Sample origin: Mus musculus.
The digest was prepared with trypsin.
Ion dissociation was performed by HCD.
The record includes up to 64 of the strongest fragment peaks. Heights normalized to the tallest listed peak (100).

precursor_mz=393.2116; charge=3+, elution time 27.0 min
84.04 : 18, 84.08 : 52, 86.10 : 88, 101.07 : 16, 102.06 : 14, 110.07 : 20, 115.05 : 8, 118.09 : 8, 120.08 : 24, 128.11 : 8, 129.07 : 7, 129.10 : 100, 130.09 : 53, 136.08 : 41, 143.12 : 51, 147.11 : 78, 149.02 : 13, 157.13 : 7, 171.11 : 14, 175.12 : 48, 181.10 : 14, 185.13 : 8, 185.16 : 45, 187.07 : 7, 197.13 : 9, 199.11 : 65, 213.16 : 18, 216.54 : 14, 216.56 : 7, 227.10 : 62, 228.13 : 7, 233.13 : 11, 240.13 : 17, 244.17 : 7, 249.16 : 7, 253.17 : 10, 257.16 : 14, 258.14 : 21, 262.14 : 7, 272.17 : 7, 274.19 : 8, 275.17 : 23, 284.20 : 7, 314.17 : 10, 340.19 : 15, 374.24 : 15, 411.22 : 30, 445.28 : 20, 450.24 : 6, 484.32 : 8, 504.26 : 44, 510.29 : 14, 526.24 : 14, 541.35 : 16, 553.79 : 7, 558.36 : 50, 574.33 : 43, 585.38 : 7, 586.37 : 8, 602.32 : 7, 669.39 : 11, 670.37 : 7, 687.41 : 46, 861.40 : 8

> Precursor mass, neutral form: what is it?
1176.613 Da, from (m/z − 1.00728) × 3.

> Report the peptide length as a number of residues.
The peptide has 10 residues.

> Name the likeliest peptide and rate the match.
AVLRPEYSDK
Est. probability: 0.98
Alternative assignments: nothing close

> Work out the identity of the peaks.
  147.11 y1
  262.14 y2
  504.26 y8(2+)
  553.79 y9(2+)
  171.11 b2
  284.20 b3
  129.10 y1-H2O
  130.09 y1-NH3
  143.12 a2
  84.04 immonium E-H2O
  84.08 immonium K-NH3
  86.10 immonium L/I
  102.06 immonium E
  136.08 immonium Y
Likely also present: PELAVQK [z=2] - b2 227.10, y2 275.17, b3 340.19, y3 374.24, b4 411.22, y4 445.28, b5 510.29, y5 558.36, y6 687.41